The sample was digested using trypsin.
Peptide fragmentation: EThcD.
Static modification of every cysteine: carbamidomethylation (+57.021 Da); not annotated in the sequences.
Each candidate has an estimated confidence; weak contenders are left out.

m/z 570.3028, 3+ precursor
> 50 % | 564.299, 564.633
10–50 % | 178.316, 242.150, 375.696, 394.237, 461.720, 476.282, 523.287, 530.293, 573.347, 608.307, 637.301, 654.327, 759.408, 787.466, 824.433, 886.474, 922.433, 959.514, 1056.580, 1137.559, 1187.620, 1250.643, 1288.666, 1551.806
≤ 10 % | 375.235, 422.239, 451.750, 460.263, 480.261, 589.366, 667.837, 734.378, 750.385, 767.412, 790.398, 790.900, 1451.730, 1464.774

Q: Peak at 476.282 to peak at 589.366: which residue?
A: The peaks are 113.084 apart, matching leucine or isoleucine (L/I) with residue mass 113.084.

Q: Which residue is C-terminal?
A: Arginine [R].

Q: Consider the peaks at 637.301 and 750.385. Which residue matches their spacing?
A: The peaks are 113.084 apart, matching leucine or isoleucine (L/I) with residue mass 113.084.

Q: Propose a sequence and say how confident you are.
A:
* IQYTMIGDPTLTISR | confident

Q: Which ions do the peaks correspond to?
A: precursor-H2O^3+ isotope at 564.63 | precursor-H2O^3+ at 564.30 | y7^2+ at 394.24 | c10 at 1137.56 | c14 at 1551.81 | b8 at 922.43 | y4 at 476.28 | c11 at 1250.64 | c7 at 824.43 | z11 at 1187.62 | y7 at 787.47 | z5 at 573.35 | c4 at 523.29 | c5 at 654.33 | z10 at 1056.58 | y9 at 959.51 | b5 at 637.30 | z12 at 1288.67 | z8 at 886.47 | b2 at 242.15 | y9^2+ at 480.26 | b6 at 750.39 | z4 at 460.26 | c3 at 422.24 | c13 at 1464.77 | y5 at 589.37 | z13 at 1451.73 | y3 at 375.24 | z14^2+ isotope at 790.90 | y13^2+ at 734.38 | y8^2+ at 451.75 | z14^2+ at 790.40 | c6 at 767.41